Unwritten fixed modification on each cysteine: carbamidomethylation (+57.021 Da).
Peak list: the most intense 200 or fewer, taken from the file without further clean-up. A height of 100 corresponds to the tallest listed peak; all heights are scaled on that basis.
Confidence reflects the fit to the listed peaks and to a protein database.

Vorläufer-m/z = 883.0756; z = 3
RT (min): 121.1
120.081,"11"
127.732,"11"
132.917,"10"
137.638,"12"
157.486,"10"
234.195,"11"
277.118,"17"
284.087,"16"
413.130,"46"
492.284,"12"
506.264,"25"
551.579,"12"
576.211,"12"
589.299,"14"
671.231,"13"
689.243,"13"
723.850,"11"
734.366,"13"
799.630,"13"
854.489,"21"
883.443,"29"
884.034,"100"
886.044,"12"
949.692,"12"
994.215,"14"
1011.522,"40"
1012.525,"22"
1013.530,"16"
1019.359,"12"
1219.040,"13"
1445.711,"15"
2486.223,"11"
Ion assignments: y5 at 589.30 | y9 at 1011.52 | y9(2+) at 506.26 | y13 at 1445.71 | b3 +EN[Ammonia-loss]G at 284.09 | b4 +E at 413.13 | b6 +FE at 689.24 | b6-H2O at 671.23 | EF internal at 277.12 | immonium F at 120.08 | y9+i at 1012.53 | y9+2i at 1013.53
Top candidate: EN[Ammonia-loss]GEFEALDLTPYSSPPDLPDVMK
P(correct): 40%
Measured neutral mass: 2646.205 Da

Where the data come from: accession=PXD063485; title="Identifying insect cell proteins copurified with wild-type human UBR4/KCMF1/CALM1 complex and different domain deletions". The sample analysed here came from Trichoplusia ni. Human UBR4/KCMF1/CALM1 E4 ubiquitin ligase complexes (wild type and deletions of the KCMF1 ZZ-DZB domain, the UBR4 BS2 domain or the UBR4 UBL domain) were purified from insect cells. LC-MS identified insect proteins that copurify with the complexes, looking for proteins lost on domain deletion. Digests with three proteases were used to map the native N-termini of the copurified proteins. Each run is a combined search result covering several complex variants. Sample conditions: strain: High Five cells; material: purified recombinant human UBR4/KCMF1/CALM1 complex with copurified insect proteins; extract: HisTrap affinity and size-exclusion purification. For digestion, trypsin was used. MS instrument: Orbitrap Exploris 480 | fragmentation: HCD.